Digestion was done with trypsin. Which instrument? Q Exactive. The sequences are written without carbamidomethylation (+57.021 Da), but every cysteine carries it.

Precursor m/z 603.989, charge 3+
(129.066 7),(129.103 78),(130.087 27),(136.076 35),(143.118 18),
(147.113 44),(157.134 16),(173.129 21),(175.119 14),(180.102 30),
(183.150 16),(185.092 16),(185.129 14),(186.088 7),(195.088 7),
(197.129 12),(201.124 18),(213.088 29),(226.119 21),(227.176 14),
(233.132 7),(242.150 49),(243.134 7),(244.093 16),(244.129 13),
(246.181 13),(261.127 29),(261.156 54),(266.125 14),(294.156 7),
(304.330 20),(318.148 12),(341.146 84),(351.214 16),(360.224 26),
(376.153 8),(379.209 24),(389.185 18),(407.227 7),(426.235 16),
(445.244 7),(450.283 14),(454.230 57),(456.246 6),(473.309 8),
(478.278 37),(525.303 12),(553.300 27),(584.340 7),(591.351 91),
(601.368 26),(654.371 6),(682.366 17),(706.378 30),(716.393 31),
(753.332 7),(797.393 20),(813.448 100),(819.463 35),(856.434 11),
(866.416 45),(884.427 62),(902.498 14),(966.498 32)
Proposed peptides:
#1 LAGHVGFDSLPDQLVNK (prob. 0.99)
Modified residues: none; Elemental formula: C81H128N22O25; Explained intensity: 60%; Cleavages seen: 14 of 16; Measured neutral mass: 1808.945 Da; Stretches of unproven order: L1-A2, G6-F7
Fragment annotation:
147.113: y1
261.156: y2
360.224: y3
473.309: y4
601.368: y5
716.393: y6
813.448: y7
407.227: y7++
185.129: b2
242.150: b3
379.209: b4
478.278: b5
682.366: b7
797.393: b8
884.427: b9
129.103: y1-H2O
130.087: y1-NH3
244.129: y2-NH3
584.340: y5-NH3
866.416: b9-H2O
157.134: a2
351.214: a4
450.283: a5
654.371: a7
856.434: a9
266.125: internal AGH
294.156: internal GHV
341.146: internal PDQ
454.230: internal LPDQ
456.246: internal DQLV
553.300: internal PDQLV
Further peaks fit a co-eluting peptide: AGIM[+15.9949]LDPTFVK, 2+, precursor 604.32. Ions: b2 129.066, y2 246.181, b4 389.185, y5 591.351, y6 706.378, y7 819.463, y8 966.498